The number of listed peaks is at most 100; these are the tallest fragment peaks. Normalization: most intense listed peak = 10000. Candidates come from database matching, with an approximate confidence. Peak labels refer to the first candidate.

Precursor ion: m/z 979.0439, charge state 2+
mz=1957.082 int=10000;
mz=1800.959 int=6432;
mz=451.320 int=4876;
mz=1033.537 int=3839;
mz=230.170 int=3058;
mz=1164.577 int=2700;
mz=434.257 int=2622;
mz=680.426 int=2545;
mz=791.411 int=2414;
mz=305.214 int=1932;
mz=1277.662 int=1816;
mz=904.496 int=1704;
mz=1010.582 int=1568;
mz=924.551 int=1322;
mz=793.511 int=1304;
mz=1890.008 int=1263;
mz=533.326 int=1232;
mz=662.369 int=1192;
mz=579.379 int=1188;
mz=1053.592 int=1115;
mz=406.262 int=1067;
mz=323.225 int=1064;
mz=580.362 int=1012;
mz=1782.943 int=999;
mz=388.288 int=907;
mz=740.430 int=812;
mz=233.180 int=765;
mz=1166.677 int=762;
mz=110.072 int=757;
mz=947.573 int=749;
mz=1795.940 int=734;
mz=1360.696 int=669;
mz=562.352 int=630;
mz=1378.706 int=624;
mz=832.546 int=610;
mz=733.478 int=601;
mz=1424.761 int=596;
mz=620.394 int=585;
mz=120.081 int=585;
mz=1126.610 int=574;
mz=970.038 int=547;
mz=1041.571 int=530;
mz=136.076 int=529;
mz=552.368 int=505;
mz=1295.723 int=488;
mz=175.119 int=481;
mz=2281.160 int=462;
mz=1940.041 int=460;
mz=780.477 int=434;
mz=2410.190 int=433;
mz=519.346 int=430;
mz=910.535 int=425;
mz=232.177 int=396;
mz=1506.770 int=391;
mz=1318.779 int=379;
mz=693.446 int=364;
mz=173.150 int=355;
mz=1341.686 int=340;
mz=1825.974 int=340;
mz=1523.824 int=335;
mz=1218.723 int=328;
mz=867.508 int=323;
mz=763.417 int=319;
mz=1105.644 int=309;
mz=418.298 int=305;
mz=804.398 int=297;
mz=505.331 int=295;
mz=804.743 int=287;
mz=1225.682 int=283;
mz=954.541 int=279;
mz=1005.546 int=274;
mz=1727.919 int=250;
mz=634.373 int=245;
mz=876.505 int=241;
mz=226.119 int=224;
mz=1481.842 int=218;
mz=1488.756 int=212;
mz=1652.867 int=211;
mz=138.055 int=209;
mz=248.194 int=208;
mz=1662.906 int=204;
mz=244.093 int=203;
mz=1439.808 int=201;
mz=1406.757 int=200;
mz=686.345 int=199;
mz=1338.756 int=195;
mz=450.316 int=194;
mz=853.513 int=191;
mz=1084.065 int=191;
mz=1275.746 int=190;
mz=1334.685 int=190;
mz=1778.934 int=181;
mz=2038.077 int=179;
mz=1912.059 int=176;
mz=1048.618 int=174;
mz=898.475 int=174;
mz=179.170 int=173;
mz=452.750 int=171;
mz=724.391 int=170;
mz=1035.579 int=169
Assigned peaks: 451.32 y1+ +K(+304.21), 579.38 y2+ +Q, 680.43 y3+ +T, 793.51 y4+ +L, 924.55 y5+ +M, 1053.59 y6+ +E, 1166.68 y7+ +L, 1295.72 y8+ +E, 1424.76 y9+ +E, 1523.82 y10+ +V, 434.26 b1+ +(+304.21)-E, 533.33 b2+ +V, 662.37 b3+ +E, 791.41 b4+ +E, 904.50 b5+ +L, 1033.54 b6+ +E, 1164.58 b7+ +M, 1277.66 b8+ +L, 1378.71 b9+ +T, 1506.77 b10+ +Q, 562.35 y2-NH3+, 1035.58 y6-H2O+, 1406.76 y9-H2O+, 1360.70 b9-H2O+, 1488.76 b10-H2O+, 406.26 a1+, 505.33 a2+, 634.37 a3+, 763.42 a4+, 876.51 a5+, 1005.55 a6+, 970.04 parent-H2O++, 1957.08 parent+, 305.21 cleaved tag
Leading candidate: (+304.21)-EVEELEMLTQK(+304.21)
Confidence: 99%
Molecular formula: C73[13C]14H147N15[15N]4O28S
Mass error: -0.1 ppm
Explained intensity: 57%
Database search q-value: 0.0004
Protein's organism: Python bivittatus
Observed mass: 1956.073 Da
Residues the ladder does not order: none

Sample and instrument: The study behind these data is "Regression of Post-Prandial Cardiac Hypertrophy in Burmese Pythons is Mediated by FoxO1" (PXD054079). The sample is from Python bivittatus. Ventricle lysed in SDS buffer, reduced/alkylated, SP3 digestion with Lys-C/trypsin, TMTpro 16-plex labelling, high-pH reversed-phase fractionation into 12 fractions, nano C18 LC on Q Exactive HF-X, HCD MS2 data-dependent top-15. The sample: material: heart ventricle tissue; mixed: pooled feeding timepoints (TMT multiplex). The proteins were cleaved with trypsin. The mass spectrometer used for acquisition was Q Exactive HF-X. Fragment m/z values are singly charged equivalents where a charge could be assigned, and as recorded otherwise.